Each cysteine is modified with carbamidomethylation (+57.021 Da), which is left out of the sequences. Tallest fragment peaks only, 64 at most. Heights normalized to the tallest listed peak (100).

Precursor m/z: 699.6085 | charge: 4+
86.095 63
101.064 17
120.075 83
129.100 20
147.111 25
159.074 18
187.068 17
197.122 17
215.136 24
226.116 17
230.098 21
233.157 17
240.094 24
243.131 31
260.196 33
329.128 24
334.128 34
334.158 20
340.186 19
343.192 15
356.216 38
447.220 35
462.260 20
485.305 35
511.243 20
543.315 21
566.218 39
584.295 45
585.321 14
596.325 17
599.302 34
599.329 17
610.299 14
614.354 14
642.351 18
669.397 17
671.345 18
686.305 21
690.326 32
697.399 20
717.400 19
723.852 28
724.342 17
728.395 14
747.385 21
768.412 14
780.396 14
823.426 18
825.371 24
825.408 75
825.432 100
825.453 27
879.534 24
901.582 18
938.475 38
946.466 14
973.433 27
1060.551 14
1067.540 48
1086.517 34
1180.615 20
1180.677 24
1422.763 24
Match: DAFITQAQEQQIELLEIPEHSDIK, probable
Modifications: none | Calculated mass: 2794.4025 Da | Protein's organism: Homo sapiens | Order not fixed by the main ion series: D1-A2, F3-I4, T5-Q6, A7-Q11, E13-L14, E16-I17, P18-H20, S21-D22
Assigned peaks:
147.111 y1
260.196 y2
462.260 y4
825.408 y7
1067.540 y9
1180.615 y10
1422.763 y12
768.412 y13^2
1060.551 y18^2
187.068 b2
447.220 b4
159.074 a2
340.186 int(EIP)
356.216 int(IEL)
566.218 int(PEHSD)
86.095 immonium L/I

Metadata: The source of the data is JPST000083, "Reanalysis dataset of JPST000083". Taxonomy: Homo sapiens. Proteins were cut into peptides with trypsin. Note that the instrument was TripleTOF 5600.